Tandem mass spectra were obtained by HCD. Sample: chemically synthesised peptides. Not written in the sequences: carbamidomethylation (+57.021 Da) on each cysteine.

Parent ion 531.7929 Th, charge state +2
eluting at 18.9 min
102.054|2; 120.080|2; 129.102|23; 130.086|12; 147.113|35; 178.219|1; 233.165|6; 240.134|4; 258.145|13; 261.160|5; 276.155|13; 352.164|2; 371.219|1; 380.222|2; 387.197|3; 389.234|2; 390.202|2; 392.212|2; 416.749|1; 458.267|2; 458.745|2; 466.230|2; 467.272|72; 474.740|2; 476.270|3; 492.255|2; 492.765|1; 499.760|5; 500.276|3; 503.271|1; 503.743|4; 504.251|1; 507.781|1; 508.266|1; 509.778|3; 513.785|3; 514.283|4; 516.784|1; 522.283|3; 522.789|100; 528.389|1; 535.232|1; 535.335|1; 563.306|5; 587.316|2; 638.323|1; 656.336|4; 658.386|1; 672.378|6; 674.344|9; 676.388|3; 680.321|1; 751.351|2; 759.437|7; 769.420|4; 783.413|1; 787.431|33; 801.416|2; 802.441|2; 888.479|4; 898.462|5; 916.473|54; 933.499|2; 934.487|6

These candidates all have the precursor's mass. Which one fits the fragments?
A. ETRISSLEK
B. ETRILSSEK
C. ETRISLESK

Result: A, ETRISSLEK. Matching the b and y ions to the spectrum gives 15 for A, 11 for B and 11 for C.

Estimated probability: 99%
Marked peaks: y1 (147.113) | y2 (276.155) | y3 (389.234) | y4 (476.270) | y5 (563.306) | y6 (676.388) | y7^2 (416.749) | y8^2 (467.272) | b3 (387.197) | b4 (500.276) | b5 (587.316) | b6 (674.344) | b7 (787.431) | b8 (916.473) | b8^2 (458.745) | y1-H2O (129.102) | y1-NH3 (130.086) | y2-H2O (258.145) | y4-H2O (458.267) | y6-H2O (658.386) | b6-H2O (656.336) | b7-H2O (769.420) | b8-H2O (898.462) | a1 (102.054) | a7 (759.437) | a8 (888.479) | precursor-H2O^2 (522.789)